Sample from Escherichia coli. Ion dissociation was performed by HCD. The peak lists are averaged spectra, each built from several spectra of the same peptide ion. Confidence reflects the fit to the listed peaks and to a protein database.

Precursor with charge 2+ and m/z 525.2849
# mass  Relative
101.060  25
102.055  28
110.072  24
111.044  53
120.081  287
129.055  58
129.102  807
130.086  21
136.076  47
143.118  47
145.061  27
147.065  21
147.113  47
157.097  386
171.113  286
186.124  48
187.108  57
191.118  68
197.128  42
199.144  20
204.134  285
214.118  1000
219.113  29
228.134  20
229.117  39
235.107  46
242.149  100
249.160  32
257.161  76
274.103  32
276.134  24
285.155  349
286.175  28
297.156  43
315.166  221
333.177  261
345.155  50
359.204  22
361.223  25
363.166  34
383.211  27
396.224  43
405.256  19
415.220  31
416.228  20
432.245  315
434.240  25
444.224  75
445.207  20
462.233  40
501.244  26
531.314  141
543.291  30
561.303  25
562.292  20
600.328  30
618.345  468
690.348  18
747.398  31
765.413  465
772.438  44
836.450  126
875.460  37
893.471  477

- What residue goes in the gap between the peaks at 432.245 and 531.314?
  A residue mass of 99.068, that of valine (V), matches the observed gap of 99.069.

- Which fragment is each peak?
  y1 at 147.113, y2 at 204.134, y3 at 333.177, y4 at 432.245, y5 at 531.314, y7 at 765.413, y7(2+) at 383.211, y8 at 836.450, y9 at 893.471, b1 at 157.097, b2 at 214.118, b3 at 285.155, y1-NH3 at 130.086, y2-NH3 at 187.108, y3-H2O at 315.166, y4-NH3 at 415.220, y7-H2O at 747.398, y9-H2O at 875.460, b5-H2O at 501.244, a1 at 129.102, a2 at 186.124, a3 at 257.161, internal-AF-CO at 191.118, internal-VV at 199.144, internal-AF at 219.113, internal-VE at 229.117, internal-FS at 235.107, internal-GAF at 276.134, internal-SVV at 286.175, internal-GAFS at 363.166, immonium E at 102.055, immonium F at 120.081

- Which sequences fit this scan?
  (+43.01)-LGAFSVVEGK (0.99)

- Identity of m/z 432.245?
  The peak at m/z 432.245 is y4: the last 4 residues (VEGK), charge 1+.